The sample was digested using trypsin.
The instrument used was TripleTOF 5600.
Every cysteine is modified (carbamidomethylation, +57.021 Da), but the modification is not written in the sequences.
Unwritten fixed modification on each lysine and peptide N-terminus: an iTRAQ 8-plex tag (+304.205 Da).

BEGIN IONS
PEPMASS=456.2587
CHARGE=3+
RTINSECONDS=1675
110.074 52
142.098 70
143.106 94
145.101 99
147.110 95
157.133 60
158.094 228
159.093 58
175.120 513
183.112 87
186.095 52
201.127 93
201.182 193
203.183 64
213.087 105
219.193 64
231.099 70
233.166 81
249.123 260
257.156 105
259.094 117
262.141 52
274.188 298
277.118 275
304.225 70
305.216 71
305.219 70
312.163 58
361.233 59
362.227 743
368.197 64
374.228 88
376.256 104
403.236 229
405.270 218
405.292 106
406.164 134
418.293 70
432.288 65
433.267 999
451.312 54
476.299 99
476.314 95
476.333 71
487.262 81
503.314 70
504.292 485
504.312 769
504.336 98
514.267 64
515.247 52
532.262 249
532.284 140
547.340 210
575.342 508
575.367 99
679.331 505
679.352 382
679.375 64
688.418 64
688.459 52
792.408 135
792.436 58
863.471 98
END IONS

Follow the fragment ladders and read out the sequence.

The precursor appears at m/z 456.2587 with charge 3+; its neutral mass is 1365.754 Da.

y ladder, read from the C-terminal end, beginning with water plus a proton (19.018):
y1 175.120: +156.102 = R
y2 274.188: +99.068 = V
y3 403.236: +129.048 = E
y4 532.262: +129.026 = E
y5 679.331: +147.069 = F
y7 863.471: +184.140 = a gap, perhaps A + L/I
Difference between MH+ and the last y ion: 503.29 = a gap, perhaps A + Q, after taking off the terminal +304.21

We read the b series from the N-terminus, starting from a proton (1.007):
b1 362.227: +361.220 = G with the terminal +304.21
b2 433.267: +71.040 = A
b3 504.312: +71.045 = A
b4 575.342: +71.030 = A
b5 688.418: +113.076 = L/I

The matching sequence is GAAAIFEEVR, which has a calculated mass of 1365.756 Da. Note that the steps do not separate L from I.

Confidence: 99%
Peak assignments: 158.094 y1-NH3, 175.120 y1, 231.099 internal EE-CO, 249.123 internal FE-CO, 257.156 y2-NH3, 259.094 internal EE, 274.188 y2, 277.118 internal FE, 305.216 tag ion, 362.227 b1, 403.236 y3, 405.270 a2, 406.164 internal FEE, 433.267 b2, 476.314 a3, 504.312 b3, 514.267 y4-H2O, 515.247 y4-NH3, 532.262 y4, 575.342 b4, 679.331 y5, 688.418 b5, 792.436 y6, 863.471 y7